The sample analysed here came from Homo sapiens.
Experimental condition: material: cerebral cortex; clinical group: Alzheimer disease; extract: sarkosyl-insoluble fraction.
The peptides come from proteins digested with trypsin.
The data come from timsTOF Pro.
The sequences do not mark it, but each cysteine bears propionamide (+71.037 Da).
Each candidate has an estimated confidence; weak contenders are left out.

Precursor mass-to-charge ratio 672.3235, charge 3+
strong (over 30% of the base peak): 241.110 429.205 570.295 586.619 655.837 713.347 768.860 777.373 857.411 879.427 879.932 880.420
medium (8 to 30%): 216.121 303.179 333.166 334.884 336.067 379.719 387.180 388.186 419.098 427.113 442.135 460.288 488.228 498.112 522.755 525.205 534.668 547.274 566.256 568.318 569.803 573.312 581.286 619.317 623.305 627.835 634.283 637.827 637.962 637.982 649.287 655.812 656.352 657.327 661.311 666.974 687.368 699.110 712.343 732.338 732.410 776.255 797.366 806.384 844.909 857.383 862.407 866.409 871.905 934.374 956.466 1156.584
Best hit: EQFGQDGPISVHCSAGVGR
Estimated confidence: 90%
Chemical formula: C84H131N27O29S
Calculated monoisotopic mass: 2013.9327 Da
Backbone bonds with an ion: 7 of 18
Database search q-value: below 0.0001
Labelled peaks: y8 (857.411); y8^2 (429.205); y9 (956.466); y11 (1156.584); y13^2 (655.837); y14^2 (713.347); y15^2 (777.373); y17^2 (879.427); y17^3 (586.619); y11-18^2 (569.803); y11-17^2 (570.295); y15-17^2 (768.860); y16-17^2 (797.366); y17^2 iso1 (879.932)